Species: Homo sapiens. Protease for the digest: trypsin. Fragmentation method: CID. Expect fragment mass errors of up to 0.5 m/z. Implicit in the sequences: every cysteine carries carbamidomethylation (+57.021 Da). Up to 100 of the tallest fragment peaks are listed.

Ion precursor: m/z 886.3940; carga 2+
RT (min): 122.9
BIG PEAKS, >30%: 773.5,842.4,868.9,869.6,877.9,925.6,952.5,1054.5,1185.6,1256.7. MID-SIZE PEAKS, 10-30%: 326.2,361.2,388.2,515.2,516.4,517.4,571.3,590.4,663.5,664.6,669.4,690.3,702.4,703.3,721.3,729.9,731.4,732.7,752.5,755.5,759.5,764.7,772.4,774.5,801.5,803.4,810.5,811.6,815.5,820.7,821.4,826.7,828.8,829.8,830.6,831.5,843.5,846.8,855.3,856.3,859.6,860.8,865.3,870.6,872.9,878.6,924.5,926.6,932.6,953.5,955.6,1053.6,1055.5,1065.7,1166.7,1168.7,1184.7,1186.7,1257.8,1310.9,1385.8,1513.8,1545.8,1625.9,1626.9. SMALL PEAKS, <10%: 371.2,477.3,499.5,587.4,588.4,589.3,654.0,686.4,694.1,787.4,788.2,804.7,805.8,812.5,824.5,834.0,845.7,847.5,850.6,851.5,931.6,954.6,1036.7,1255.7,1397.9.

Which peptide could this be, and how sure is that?
NLCEAMENFM[Oxidation]QQLK
Conf.: secure
Competing matches: nothing close

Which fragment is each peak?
{"b3-NH3 or y3-NH3": 371.2, "b3 or y3": 388.2, "b4": 517.4, "b5-NH3": 571.3, "y5": 663.5, "b6-NH3": 702.4, "y6": 810.5, "parent-H2O^2": 877.9, "y7": 924.5, "y8": 1053.6, "y9": 1184.7, "y10": 1255.7, "b10": 1256.7, "b10 13C": 1257.8, "b13": 1625.9}

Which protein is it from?
C4b-binding protein beta chain (C4BPB, P20851), residues 214 to 227.